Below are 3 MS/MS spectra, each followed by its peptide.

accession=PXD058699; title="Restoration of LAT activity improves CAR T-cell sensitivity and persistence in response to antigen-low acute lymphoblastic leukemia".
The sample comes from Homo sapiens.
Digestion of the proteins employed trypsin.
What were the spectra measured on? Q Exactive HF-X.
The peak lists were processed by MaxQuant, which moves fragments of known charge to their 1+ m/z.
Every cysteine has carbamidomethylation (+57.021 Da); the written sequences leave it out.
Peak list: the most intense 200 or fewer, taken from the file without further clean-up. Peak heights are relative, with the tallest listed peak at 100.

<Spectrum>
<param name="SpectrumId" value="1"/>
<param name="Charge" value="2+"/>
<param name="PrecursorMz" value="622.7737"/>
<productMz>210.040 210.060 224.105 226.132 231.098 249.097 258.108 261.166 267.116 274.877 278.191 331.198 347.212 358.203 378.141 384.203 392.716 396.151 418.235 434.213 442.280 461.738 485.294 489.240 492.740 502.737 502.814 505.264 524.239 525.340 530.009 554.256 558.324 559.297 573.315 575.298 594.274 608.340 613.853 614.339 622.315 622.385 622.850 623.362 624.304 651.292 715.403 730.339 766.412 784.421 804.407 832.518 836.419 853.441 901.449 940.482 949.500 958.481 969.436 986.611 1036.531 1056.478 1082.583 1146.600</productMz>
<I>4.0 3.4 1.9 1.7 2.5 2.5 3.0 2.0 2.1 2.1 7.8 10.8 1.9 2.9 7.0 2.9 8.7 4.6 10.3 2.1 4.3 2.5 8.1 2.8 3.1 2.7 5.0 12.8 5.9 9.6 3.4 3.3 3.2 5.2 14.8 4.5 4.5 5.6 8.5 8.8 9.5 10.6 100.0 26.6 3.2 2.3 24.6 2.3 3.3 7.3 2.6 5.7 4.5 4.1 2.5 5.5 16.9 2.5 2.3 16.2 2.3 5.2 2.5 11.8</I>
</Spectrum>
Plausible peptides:
1. TSSSS[Phospho]PLSSPSK [very high]
Mass error: -0.4 ppm
Source protein: Testis-expressed protein 2 (TEX2, Q8IWB9)
Order not fixed by the main ion series: T1-S2, S4-S5, P6-L7, P10-K12
Peak labels: 258.108 -> b3-H2O | 331.198 -> y3 | 358.203 -> y7²⁺ | 392.716 -> y8-H3PO4²⁺ | 418.235 -> y4 | 505.264 -> y5 | 715.403 -> y7 | 784.421 -> y8-H3PO4 | 958.481 -> y10-H3PO4 | 969.436 -> y9 | 1056.478 -> y10

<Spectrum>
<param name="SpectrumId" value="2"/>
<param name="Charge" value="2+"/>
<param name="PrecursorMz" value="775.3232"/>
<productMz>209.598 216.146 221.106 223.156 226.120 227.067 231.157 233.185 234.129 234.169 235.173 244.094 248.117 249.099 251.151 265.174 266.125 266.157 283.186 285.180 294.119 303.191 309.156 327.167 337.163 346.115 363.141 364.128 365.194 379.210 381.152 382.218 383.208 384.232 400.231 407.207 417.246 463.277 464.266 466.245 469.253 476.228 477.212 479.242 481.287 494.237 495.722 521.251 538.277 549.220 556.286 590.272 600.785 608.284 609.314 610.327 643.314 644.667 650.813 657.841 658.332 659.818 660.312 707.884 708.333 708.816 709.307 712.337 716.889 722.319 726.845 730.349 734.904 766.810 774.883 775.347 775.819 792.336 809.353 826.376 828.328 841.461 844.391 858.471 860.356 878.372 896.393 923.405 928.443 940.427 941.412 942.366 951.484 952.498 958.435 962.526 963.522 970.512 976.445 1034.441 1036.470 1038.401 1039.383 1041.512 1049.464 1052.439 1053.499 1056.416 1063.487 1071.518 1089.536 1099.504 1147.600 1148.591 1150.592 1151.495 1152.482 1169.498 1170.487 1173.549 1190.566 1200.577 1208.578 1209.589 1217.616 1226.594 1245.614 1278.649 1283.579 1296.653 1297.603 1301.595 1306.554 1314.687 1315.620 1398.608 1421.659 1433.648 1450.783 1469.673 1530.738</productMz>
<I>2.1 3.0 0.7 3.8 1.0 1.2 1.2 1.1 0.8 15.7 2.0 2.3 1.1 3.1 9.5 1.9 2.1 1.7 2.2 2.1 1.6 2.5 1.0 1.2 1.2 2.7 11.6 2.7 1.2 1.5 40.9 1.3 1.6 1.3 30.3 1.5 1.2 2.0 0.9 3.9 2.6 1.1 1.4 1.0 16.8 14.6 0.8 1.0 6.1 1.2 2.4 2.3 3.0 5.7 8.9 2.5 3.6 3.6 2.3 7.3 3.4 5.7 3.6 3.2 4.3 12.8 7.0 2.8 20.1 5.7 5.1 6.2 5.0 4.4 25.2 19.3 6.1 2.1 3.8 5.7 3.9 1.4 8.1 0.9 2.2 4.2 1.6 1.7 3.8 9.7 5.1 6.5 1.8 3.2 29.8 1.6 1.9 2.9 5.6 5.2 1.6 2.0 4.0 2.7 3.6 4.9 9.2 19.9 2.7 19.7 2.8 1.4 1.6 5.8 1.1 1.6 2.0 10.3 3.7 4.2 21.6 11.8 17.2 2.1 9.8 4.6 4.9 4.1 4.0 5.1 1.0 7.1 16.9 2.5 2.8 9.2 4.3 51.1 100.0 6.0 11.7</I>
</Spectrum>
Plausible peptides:
1. DQHLNNSSSS[Phospho]PQR [high]
2. DQHLNNSSS[Phospho]SPQR [very low]
Too few site-determining ions to place the modification firmly.
Mass error: +0.0 ppm
Source protein: Pericentriolar material 1 protein (PCM1, Q15154)
Order not fixed by the main ion series: D1-Q2, S9-S10, P11-R13
Peak labels for the first candidate: 227.067 -> b2-NH3 | 244.094 -> b2 | 363.141 -> b3-H2O | 364.128 -> b3-NH3 | 365.194 -> int(HLN) | 379.210 -> int(QHL) | 381.152 -> b3 | 382.218 -> y3-H2O | 383.208 -> y3-NH3 | 400.231 -> y3 | 466.245 -> a4 | 469.253 -> y4-H3PO4 | 476.228 -> b4-H2O | 477.212 -> b4-NH3 | 494.237 -> b4 | 549.220 -> y4-H2O | 556.286 -> y5-H3PO4 | 590.272 -> b5-H2O | 608.284 -> b5 | 643.314 -> y6-H3PO4 | 722.319 -> b6 | 730.349 -> y7-H3PO4 | 766.810 -> prec-NH3²⁺ | 792.336 -> b7-NH3 | 809.353 -> b7 | 828.328 -> y7 | 844.391 -> y8-H3PO4 | 878.372 -> b8-H2O | 896.393 -> b8 | 942.366 -> y8 | 958.435 -> y9-H3PO4 | 1038.401 -> y9-H2O | 1039.383 -> y9-NH3 | 1052.439 -> b10-H3PO4 | 1056.416 -> y9 | 1071.518 -> y10-H3PO4 | 1151.495 -> y10-H2O | 1152.482 -> y10-NH3 | 1169.498 -> y10 | 1208.578 -> y11-H3PO4 | 1209.589 -> y11-H3PO4+i | 1306.554 -> y11

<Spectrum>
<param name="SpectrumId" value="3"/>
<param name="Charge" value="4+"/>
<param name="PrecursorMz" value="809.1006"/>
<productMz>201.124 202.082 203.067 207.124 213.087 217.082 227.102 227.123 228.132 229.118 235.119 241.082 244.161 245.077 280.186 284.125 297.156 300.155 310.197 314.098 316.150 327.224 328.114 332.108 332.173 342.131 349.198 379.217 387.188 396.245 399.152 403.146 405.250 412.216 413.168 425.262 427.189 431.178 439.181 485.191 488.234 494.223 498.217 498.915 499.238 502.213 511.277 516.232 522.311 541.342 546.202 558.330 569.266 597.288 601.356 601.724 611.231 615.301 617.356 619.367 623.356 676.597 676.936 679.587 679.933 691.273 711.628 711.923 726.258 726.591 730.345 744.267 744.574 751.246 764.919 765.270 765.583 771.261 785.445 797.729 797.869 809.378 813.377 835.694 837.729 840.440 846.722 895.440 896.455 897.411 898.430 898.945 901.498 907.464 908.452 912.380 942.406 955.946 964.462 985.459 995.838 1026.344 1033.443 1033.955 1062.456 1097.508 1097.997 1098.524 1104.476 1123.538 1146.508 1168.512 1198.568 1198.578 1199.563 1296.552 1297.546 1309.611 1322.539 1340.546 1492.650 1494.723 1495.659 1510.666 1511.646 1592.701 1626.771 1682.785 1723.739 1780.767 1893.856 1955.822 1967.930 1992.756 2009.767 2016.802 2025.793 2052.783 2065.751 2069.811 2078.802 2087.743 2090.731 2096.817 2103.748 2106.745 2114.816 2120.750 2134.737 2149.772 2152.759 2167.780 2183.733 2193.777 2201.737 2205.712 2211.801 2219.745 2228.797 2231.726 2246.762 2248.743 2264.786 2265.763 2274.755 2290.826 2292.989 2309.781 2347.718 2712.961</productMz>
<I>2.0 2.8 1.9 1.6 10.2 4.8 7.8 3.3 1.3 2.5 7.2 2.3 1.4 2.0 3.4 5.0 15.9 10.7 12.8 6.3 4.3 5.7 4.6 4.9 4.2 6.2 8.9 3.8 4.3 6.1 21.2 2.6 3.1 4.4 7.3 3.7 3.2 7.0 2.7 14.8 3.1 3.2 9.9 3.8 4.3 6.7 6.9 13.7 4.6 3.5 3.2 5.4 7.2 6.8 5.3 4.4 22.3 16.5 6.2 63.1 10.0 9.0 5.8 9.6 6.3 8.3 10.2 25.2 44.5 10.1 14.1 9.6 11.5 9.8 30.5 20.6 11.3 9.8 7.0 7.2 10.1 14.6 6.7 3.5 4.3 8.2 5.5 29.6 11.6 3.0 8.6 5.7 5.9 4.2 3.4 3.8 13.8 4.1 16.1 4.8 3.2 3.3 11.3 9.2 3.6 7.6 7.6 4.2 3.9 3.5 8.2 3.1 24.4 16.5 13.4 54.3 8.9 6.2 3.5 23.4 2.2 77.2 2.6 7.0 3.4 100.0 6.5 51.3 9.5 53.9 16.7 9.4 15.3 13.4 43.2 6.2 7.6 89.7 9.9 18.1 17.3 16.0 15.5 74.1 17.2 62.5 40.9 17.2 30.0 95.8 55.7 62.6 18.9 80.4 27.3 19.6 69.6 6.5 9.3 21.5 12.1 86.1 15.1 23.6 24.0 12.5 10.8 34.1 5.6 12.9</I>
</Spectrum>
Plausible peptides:
1. ALDSEVDPDPEGDLGMPAQPHS[Phospho]PTGEAQHR [high]
Mass error: -1.1 ppm
Source protein: Isoform 2 of Single Ig IL-1-related receptor (SIGIRR, Q6IA17-2)
Order not fixed by the main ion series: A1-D3, D7-D9, P10-E11, G12-D13, A18-Q19, P20-S22, P23-E26, A27-R30
Peak labels: 284.125 -> int(PEG) | 297.156 -> int(PAQ) | 300.155 -> b3 | 314.098 -> int(DSE-H2O) | 316.150 -> int(LDS) | 328.114 -> int(DPD) | 332.108 -> int(DSE) | 342.131 -> int(DPE) | 387.188 -> b4 | 399.152 -> int(DPEG) | 431.178 -> int(DSEV) | 439.181 -> int(PDPE) | 488.234 -> a5 | 498.217 -> b5-H2O | 511.277 -> y4 | 516.232 -> b5 | 597.288 -> b6-H2O | 611.231 -> int(PDPEGD) | 615.301 -> b6 | 813.377 -> y15-H3PO4²⁺ | 895.440 -> y8 | 898.430 -> y17-H3PO4²⁺ | 942.406 -> b9 | 955.946 -> y18-H3PO4²⁺ | 964.462 -> y9-H3PO4 | 1033.443 -> y19²⁺ | 1097.508 -> y21-H3PO4²⁺ | 1146.508 -> y21²⁺ | 1168.512 -> b11 | 1198.568 -> y11-H3PO4 | 1199.563 -> y11-H3PO4+i | 1296.552 -> y11 | 1297.546 -> y11+i | 1322.539 -> b13-H2O | 1340.546 -> b13 | 1492.650 -> b15-H2O | 1494.723 -> y14-H3PO4 | 1495.659 -> y13 | 1510.666 -> b15 | 1592.701 -> y14 | 1682.785 -> y16-H3PO4 | 1723.739 -> y15 | 1780.767 -> y16 | 1893.856 -> y17 | 1967.930 -> y19-H3PO4